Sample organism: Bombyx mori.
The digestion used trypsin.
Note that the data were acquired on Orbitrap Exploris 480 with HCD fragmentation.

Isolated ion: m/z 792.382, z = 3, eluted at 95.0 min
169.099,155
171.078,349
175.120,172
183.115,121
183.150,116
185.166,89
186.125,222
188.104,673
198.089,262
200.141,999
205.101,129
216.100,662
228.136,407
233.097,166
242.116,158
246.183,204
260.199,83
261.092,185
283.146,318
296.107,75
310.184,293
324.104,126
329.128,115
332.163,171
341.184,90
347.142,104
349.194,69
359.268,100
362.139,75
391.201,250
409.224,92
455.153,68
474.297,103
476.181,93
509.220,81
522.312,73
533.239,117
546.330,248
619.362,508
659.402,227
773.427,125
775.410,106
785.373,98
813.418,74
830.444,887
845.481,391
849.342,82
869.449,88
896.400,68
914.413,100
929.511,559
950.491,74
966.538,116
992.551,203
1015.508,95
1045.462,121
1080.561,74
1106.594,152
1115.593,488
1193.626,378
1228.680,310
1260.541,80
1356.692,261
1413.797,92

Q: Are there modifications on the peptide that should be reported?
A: The answer is yes: carbamidomethylation on C6 and carbamidomethylation on K8.

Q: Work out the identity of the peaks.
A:
188.104 a2
198.089 b2-H2O
216.100 b2
246.183 y2
329.128 b3-H2O
347.142 b3
359.268 y3
362.139 int(TME)
474.297 y4
476.181 b4
509.220 int(C(cam)YK(cam))
773.427 y7
813.418 y8-NH3
830.444 y8
929.511 y9
950.491 y15++
1115.593 y10
1228.680 y11
1260.541 b9
1413.797 y12

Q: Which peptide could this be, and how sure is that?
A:
1. NTMEYC(cam)YK(cam)LWVGNGQDIVK	0.90

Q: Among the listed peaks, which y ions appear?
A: y2, y3, y4, y7, y8, y9, y10, y11, y12 and y15.

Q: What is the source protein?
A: Low molecular mass lipoprotein PBMHP-12 (P09335), residues 79 to 97 (shared; other genes: 1).

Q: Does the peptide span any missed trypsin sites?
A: No site was missed.